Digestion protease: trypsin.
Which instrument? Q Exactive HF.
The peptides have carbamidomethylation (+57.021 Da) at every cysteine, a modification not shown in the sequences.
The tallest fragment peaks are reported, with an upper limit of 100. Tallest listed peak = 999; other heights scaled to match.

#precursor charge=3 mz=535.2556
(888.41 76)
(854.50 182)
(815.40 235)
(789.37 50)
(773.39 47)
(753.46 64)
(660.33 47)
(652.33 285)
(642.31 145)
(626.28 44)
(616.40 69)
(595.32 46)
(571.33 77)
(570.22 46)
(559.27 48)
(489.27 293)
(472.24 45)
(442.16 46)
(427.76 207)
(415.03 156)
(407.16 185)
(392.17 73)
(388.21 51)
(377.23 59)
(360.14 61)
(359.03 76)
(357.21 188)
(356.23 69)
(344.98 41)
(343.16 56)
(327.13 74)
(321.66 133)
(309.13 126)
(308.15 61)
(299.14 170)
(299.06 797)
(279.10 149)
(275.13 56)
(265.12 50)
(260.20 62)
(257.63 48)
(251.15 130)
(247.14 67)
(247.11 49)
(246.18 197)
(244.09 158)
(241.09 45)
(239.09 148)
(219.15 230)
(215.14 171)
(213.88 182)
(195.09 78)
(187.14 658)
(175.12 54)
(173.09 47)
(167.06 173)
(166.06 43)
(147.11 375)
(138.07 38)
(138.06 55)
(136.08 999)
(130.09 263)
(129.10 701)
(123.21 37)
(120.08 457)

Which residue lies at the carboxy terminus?
Lysine (K)

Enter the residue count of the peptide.
13 amino acid residues.

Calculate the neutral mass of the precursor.
The neutral mass is 1602.745 Da, from (m/z − 1.00728) × 3.

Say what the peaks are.
147.11 y1 +K, 246.18 y2 +V, 489.27 y4 +DQ, 652.33 y5 +Y, 815.40 y6 +Y, 251.15 b2 +IH, 388.21 b3 +H, 559.27 b5 +GN, 660.33 b6 +T, 789.37 b7 +E, 129.10 y1-18, 130.09 y1-17, 356.23 y3-18, 357.21 y3-17, 472.24 y4-17, 642.31 b6-18, 321.66 b6-18^2+, 309.13 internal-HGN, 407.16 internal-YDQ, 442.16 internal-YYD, 136.08 Imm-Y

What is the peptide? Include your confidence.
1. IHHGNTEYYDQVK (prob. 99%)

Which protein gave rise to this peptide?
Uncharacterized protein (DPMN_057000, A0A9D4CUC2), residues 54 to 66.

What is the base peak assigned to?
The peak at m/z 136.08 is the ion Imm-Y, which here means the immonium ion of tyrosine.